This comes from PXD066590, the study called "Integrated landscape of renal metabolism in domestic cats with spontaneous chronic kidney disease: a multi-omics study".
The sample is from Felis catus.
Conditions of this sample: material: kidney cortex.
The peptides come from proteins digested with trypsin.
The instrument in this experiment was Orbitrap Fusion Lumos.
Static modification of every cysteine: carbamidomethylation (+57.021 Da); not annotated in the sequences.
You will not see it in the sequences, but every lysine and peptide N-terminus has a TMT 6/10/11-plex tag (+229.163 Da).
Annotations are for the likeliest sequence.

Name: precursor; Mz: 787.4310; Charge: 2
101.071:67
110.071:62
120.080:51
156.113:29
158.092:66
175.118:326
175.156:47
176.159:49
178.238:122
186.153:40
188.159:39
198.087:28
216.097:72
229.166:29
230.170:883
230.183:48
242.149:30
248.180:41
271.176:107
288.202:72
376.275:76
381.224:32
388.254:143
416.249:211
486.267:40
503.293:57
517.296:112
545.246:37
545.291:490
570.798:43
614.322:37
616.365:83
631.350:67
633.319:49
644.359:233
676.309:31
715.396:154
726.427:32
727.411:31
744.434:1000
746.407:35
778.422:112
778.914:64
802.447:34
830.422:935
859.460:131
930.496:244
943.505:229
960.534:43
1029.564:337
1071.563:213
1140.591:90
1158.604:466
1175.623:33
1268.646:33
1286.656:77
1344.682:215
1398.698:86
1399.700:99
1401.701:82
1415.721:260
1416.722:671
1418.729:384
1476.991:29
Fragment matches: 101.07 = imm. Q | 158.09 = y1-NH3 | 175.12 = y1 | 198.09 = internal QS-H2O | 216.10 = internal QS | 230.17 = whole tag | 242.15 = internal LQ | 271.18 = y2-NH3 | 288.20 = y2 | 388.25 = a1 | 416.25 = b1 | 486.27 = y4-NH3 | 503.29 = y4 | 517.30 = a2 | 545.29 = b2 | 570.80 = y10-H2O^2+ | 614.32 = y5-NH3 | 616.37 = a3 | 631.35 = y5 | 644.36 = b3 | 715.40 = b4 | 726.43 = y6-H2O | 727.41 = y6-NH3 | 744.43 = y6 | 778.42 = prec-H2O^2+ | 778.91 = prec-NH3^2+ | 830.42 = b5 | 859.46 = y7 | 930.50 = y8 | 943.51 = b6 | 1029.56 = y9 | 1071.56 = b7 | 1140.59 = b8-H2O | 1158.60 = b8 | 1268.65 = b9-H2O | 1286.66 = b9
Putative peptide: WEVADLQSQLR
Posterior probability: 0.99
Modified residues: only the fixed ones
Precursor error: +0.7 ppm
Bond coverage: 10 of 10
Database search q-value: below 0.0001
Protein match: Ubiquinol-cytochrome c reductase core protein 2 (UQCRC2, A0ABI7YQ76)
Protein's organism: Felis catus
Residues whose order the peaks leave open: none